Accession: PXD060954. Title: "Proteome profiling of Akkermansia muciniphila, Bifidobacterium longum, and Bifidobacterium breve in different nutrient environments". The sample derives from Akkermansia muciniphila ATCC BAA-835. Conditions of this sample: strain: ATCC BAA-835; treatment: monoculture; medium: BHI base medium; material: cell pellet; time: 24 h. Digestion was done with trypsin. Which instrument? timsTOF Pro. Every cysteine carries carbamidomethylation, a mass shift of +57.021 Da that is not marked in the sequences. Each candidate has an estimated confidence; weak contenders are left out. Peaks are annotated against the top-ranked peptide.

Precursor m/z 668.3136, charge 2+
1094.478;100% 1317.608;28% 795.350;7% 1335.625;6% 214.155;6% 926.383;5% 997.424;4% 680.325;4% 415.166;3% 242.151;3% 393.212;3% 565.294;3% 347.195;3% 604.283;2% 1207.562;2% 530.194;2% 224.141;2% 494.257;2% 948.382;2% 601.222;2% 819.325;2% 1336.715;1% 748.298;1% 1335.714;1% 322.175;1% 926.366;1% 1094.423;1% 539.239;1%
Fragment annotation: a2 at 214.155 | b2-H2O at 224.141 | b2 at 242.151 | b3-NH3 at 322.175 | y3 at 347.195 | b4-NH3 at 393.212 | internal PAMD at 415.166 | y4 at 494.257 | y10-NH3^2+ at 539.239 | y5 at 565.294 | y11^2+ at 604.283 | y6 at 680.325 | y7 at 795.350 | y8 at 926.383 | y9 at 997.424 | y10 at 1094.478 | y11 at 1207.562 | p at 1335.625
Best hit: QLPAMDDAFAEK
Probability: 99%
Chemical formula: C58H90N14O20S; Calculated mass: 1334.6177 Da; Error: -3.7 ppm; Source protein: Trigger factor (tig, B2UQZ3); Species: Akkermansia muciniphila; Precursor neutral mass: 1334.613 Da; Order not fixed by the main ion series: A10-K12